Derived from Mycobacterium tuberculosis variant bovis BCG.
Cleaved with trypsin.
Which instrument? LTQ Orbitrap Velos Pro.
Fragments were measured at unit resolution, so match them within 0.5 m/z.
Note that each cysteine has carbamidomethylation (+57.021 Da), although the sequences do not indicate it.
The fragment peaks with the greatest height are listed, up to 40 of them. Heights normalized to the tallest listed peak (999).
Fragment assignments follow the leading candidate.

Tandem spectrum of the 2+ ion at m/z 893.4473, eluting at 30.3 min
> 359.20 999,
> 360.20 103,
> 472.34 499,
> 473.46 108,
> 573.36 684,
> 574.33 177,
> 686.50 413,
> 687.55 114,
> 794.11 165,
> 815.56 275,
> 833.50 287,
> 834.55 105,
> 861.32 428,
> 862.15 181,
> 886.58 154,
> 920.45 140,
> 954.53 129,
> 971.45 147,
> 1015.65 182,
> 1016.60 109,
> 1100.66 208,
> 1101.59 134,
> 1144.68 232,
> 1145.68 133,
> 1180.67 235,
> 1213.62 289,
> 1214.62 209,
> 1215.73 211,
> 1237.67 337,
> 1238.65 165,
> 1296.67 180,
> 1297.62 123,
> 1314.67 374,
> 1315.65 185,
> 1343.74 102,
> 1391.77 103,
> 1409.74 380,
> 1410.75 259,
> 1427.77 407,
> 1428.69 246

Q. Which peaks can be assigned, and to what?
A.
| m/z | ion |
|---|---|
| 359.20 | y3 |
| 360.20 | y3 iso1 |
| 472.34 | y4 |
| 473.46 | y4 iso1 |
| 573.36 | y5 |
| 574.33 | y5 iso1 |
| 686.50 | y6 |
| 687.55 | y6 iso1 |
| 815.56 | y7 |
| 886.58 | y8 |
| 954.53 | b9-NH3 |
| 971.45 | b9 |
| 1015.65 | y9 |
| 1016.60 | y9 iso1 |
| 1100.66 | b10 |
| 1101.59 | b10 iso1 |
| 1144.68 | y10 |
| 1145.68 | y10 iso1 |
| 1213.62 | b11 |
| 1214.62 | b11 iso1 |
| 1215.73 | y11 |
| 1296.67 | b12-H2O |
| 1314.67 | b12 |
| 1315.65 | b12 iso1 |
| 1343.74 | y12 |
| 1409.74 | b13-H2O |
| 1427.77 | b13 |
| 1428.69 | b13 iso1 |

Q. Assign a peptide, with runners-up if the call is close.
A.
* ELAEQAEEAEITLPSR [0.99]

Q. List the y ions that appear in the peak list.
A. y3, y4, y5, y6, y7, y8, y9, y10, y11 and y12.